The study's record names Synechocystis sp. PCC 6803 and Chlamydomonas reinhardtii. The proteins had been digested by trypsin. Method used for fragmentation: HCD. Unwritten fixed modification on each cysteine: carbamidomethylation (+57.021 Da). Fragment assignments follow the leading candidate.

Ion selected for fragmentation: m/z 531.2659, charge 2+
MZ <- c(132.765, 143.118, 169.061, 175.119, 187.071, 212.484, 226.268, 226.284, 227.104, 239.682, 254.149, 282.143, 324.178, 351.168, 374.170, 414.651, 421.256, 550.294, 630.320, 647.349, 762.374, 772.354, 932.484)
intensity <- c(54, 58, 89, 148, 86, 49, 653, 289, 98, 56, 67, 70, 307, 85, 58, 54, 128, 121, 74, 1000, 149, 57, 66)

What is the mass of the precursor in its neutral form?
1060.517 Da, where the mass equals 2 times (m/z − 1.00728).

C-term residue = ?
The residue is arginine (R).

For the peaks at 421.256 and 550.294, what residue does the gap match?
The step is 129.038; glutamate (E) has residue mass 129.043 and matches it.

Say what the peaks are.
175.119 = y1; 421.256 = y3; 550.294 = y4; 647.349 = y5; 324.178 = y5(2+); 762.374 = y6; 932.484 = y8; 187.071 = b2; 630.320 = y5-NH3; 169.061 = b2-H2O; 282.143 = b3-H2O; 227.104 = int(PE); 374.170 = int(PEF)

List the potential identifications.
EGLDPEFVR
Chance of being right: 99%

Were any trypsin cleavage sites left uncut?
No, none.

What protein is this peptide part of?
Uncharacterized protein (CHLRE_05g240850v5, A8J841, Chlamydomonas reinhardtii), residues 188 to 196.

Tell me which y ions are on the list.
y1, y3, y4, y5, y6 and y8.